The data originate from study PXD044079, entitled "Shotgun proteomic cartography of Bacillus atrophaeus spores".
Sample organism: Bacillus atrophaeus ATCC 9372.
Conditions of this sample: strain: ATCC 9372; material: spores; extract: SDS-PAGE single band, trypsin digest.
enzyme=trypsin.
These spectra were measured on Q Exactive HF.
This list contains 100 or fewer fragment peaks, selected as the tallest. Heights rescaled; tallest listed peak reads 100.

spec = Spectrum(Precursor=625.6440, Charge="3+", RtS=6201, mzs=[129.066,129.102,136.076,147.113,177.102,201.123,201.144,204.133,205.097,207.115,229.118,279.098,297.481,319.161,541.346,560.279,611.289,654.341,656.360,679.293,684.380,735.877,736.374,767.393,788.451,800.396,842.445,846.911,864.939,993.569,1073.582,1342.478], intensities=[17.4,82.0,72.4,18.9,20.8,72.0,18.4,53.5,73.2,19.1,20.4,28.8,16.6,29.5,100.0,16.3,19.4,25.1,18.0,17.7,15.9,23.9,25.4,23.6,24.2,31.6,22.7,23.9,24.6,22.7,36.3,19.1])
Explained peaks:
- y1-H2O, 129.102
- Imm-Y, 136.076
- y1, 147.113
- a2, 177.102
- y2, 204.133
- b2, 205.097
- y3, 319.161
- y12(2+), 654.341
- y13(2+), 735.877
- y13(2+) iso1, 736.374
- y7, 788.451
- y14(2+), 800.396
- y10, 1073.582
Proposed sequence: FGAEYAYGDIKEIVDGK 99%
Molecular formula: C86H127N19O28; Theoretical neutral mass: 1873.9098 Da; Explained intensity: 50%; Bond coverage: 9 of 16; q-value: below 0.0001; Taxon: Bacillus atrophaeus; Observed mass: 1873.910 Da; Order taken from the database: F1-G2, A6-Y7, G8-I10, K11-V14